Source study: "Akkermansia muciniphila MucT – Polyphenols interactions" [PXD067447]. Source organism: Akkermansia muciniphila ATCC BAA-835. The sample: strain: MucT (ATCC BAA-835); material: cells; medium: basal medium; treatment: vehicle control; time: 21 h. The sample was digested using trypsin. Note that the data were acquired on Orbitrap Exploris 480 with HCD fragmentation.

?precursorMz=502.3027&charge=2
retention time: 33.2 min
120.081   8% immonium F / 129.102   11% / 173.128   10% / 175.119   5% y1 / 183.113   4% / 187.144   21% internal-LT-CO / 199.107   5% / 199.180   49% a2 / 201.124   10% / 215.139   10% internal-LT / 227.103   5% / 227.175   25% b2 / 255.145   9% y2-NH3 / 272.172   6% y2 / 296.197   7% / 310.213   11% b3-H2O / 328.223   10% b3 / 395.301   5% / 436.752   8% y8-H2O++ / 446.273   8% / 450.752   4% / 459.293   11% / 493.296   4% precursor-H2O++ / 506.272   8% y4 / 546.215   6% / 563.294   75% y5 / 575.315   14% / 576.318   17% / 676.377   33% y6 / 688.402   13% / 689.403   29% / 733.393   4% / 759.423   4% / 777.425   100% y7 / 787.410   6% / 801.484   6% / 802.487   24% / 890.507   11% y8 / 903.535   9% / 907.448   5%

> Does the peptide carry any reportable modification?
No reportable modification.

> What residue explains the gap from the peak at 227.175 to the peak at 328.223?
The two peaks differ by 101.048; this matches threonine (T), residue mass 101.048.

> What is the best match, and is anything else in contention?
LLTLGSFPR
Conf.: very high

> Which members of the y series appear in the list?
y1, y2, y4, y5, y6, y7 and y8.